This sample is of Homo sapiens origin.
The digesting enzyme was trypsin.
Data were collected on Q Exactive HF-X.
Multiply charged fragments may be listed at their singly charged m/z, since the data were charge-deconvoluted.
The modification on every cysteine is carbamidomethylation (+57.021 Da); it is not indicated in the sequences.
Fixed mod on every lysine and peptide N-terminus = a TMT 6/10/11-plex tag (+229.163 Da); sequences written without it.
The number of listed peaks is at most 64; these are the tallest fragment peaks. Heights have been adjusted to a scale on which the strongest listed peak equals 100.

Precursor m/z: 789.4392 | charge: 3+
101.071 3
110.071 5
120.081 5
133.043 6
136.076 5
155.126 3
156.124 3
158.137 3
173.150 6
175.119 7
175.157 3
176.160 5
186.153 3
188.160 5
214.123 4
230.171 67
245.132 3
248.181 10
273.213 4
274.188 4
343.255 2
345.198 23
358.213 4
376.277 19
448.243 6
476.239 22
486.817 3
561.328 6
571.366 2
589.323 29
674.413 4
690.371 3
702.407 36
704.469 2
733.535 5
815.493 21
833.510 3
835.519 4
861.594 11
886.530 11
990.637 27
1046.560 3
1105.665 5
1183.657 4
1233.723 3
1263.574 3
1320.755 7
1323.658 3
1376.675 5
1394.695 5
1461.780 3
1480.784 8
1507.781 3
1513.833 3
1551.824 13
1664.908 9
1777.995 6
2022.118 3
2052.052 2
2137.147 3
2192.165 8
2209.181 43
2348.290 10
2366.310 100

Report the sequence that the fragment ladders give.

Precursor neutral mass is 2365.296 Da (m/z 789.4392, charge state 3+).

The y series is read from the C-terminus and starts from water plus a proton (19.018):
y1 376.277: +357.259 = K(+229.16)
y2 733.535: +357.258 = K(+229.16)
y3 861.594: +128.059 = Q
y4 990.637: +129.043 = E
y5 1105.665: +115.028 = D
y6 1233.723: +128.058 = Q
y7 1320.755: +87.032 = S
y8 1480.784: +160.029 = C(+57.02)
y9 1551.824: +71.040 = A
y10 1664.908: +113.084 = L/I
y11 1777.995: +113.087 = L/I
y13 2022.118: +244.123 = a gap consistent with F + P, or L/I + M
MH+ minus the last y ion: 344.19 = D with the terminal +229.16

From the N-terminus, the b series, with one proton (1.007) as its origin:
b1 345.198: +344.191 = D with the terminal +229.16
b2 476.239: +131.041 = M
b3 589.323: +113.084 = L/I
b4 702.407: +113.084 = L/I
b5 815.493: +113.086 = L/I
b6 886.530: +71.037 = A
b7 1046.560: +160.030 = C(+57.02)
b(n) 1376.675: +330.115 = a gap of unknown composition

DMLLLACSQDEQKK is the matched peptide, and its calculated mass is 2365.295 Da. Telling L from I takes more than these masses.

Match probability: 0.99
Assigned peaks: y1 +K (376.277) | y2 +K (733.535) | y3 +Q (861.594) | y4 +E (990.637) | y5 +D (1105.665) | y6 +Q (1233.723) | y7 +S (1320.755) | y8 +C (1480.784) | y9 +A (1551.824) | y10 +L (1664.908) | y11 +L (1777.995) | y13 +ML (2022.118) | b1 +D (345.198) | b2 +M (476.239) | b3 +L (589.323) | b4 +L (702.407) | b5 +L (815.493) | b6 +A (886.530) | b7 +C (1046.560) | b10 +SQD (1376.675) | y4-H2O++ (486.817) | a2 (448.243) | a3 (561.328) | a4 (674.413) | parent++ (1183.657) | parent (2366.310) | int. ML (245.132) | Imm-Q (101.071) | Imm-C(cam) (133.043) | whole tag (230.171)